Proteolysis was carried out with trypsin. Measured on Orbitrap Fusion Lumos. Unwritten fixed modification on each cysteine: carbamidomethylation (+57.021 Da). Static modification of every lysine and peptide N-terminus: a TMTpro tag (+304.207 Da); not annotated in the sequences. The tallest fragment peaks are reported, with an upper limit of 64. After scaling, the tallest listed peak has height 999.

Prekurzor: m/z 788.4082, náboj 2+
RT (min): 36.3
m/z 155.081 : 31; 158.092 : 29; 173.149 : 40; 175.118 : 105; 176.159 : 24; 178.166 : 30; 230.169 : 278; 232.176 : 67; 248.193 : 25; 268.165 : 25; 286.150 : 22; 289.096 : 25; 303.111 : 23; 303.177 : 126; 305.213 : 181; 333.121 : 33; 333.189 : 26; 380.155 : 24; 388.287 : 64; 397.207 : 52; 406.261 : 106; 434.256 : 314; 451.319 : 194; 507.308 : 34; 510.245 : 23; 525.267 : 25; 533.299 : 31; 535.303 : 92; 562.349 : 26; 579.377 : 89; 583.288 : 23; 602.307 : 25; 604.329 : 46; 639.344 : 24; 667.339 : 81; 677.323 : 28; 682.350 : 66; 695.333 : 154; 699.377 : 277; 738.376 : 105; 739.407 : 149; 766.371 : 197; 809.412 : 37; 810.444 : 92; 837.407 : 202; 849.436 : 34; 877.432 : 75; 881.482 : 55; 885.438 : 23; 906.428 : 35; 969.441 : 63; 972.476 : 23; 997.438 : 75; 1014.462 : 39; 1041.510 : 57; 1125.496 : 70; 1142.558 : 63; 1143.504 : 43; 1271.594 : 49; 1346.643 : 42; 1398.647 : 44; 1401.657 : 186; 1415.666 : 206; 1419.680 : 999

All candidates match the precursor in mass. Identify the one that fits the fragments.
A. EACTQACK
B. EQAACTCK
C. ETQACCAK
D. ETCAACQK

Option: D; peptide: ETCAACQK. The number of matched b and y ions is 6 for A, 4 for B, 6 for C and 14 for D.

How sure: 0.99
Fragment annotation: 434.256 is b1+ | 837.407 is b5+ | 766.371 is b4+ | 451.319 is y1+ | 305.213 is cleaved tag | 695.333 is b3+ | 739.407 is y3+ | 406.261 is a1+ | 738.376 is a4+ | 535.303 is b2+ | 810.444 is y4+ | 579.377 is y2+ | 667.339 is a3+ | 997.438 is b6+ | 1125.496 is b7+ | 969.441 is a6+ | 1142.558 is y7+ | 1041.510 is y6+ | 881.482 is y5+ | 809.412 is a5+ | 507.308 is a2+ | 333.121 is internal TCA | 677.323 is b3-H2O+ | 562.349 is y2-NH3+ | 303.111 is internal CAA